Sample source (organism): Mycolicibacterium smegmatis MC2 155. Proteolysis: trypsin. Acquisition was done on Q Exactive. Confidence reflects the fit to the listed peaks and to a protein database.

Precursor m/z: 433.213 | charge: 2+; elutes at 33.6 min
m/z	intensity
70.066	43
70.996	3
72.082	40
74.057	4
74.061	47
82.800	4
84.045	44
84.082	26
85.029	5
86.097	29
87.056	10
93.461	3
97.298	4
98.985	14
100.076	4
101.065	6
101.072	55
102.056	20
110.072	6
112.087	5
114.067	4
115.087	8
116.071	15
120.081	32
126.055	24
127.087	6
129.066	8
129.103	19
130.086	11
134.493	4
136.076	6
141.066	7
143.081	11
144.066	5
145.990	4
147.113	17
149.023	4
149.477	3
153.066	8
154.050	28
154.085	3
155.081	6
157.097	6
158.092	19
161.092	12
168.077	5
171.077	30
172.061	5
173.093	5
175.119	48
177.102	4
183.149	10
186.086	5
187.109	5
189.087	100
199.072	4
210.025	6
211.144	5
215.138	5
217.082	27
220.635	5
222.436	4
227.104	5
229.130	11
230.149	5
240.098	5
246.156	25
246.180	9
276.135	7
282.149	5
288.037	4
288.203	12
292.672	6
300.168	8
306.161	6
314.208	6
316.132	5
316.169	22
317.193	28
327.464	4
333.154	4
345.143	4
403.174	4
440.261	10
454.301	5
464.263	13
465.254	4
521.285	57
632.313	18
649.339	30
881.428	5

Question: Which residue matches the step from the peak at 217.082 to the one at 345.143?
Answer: Here the gap is 128.061, a match for glutamine (Q) with its residue mass of 128.059.

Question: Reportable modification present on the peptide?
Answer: No modification to report.

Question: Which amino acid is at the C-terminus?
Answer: It is arginine (R).

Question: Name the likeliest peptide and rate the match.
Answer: SEQGFAAR
Estimated probability: 99%
Runners-up: nothing close

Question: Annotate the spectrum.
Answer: 189.087 = a(2); 521.285 = y(5); 101.072 = Q immonium; 175.119 = y(1); 84.045 = E-H2O immonium; 120.081 = F immonium; 649.339 = y(6); 317.193 = y(3); 217.082 = b(2); 246.156 = y(2); 102.056 = E immonium; 158.092 = y(1)-NH3; 632.313 = y(6)-NH3; 464.263 = y(4); 229.130 = y(2)-NH3; 300.168 = y(3)-NH3; 276.135 = GFA internal; 112.087 = R-NH3 immonium; 333.154 = QGF internal; 199.072 = b(2)-H2O; 345.143 = b(3)

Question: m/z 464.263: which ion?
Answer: The peak at m/z 464.263 is assigned to y(4), which represents the last 4 residues (FAAR), charge 1+.

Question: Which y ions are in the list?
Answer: y1, y2, y3, y4, y5 and y6.

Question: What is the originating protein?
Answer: ABC amino acid transporter, permease component (MSMEI_6142, I7GAJ0), residues 217 to 224; number of other genes with the same peptide: 1.

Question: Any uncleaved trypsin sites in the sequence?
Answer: Missed sites: 0.